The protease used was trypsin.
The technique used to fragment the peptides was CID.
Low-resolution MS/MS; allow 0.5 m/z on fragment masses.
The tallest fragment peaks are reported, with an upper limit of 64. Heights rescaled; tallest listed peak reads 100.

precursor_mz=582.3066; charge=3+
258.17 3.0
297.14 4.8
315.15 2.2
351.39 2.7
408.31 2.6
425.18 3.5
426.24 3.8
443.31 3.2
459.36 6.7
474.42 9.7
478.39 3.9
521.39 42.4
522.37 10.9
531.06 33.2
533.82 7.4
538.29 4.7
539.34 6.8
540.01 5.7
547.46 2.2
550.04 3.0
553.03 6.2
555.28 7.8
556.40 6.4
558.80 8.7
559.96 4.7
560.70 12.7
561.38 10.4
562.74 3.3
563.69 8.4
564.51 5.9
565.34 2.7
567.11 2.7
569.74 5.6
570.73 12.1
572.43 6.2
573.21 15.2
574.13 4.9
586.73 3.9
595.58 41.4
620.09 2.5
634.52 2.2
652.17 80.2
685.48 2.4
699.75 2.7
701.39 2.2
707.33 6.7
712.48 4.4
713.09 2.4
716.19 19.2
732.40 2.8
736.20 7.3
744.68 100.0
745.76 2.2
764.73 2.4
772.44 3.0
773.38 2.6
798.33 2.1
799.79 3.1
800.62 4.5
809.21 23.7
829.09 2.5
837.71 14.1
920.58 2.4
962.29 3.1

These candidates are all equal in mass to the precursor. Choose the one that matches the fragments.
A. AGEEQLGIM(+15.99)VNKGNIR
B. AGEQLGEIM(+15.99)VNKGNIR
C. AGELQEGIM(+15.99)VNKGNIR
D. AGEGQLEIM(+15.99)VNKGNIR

D, peptide AGEGQLEIM(+15.99)VNKGNIR. Matching b and y ions: 12 for A, 14 for B, 12 for C and 18 for D.

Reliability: confident, 98%
Assigned peaks: 744.68 y13++, 652.17 y11++, 595.58 y10++, 531.06 y9++, 809.21 y14++, 716.19 y12++, 837.71 y15++, 570.73 b11-H2O++, 474.42 y8++, 558.80 y15+++, 459.36 y4, 297.14 b4-H2O, 538.29 b6-H2O, 425.18 b5-H2O, 443.31 b5, 258.17 b3, 315.15 b4, 701.39 y6, 798.33 b8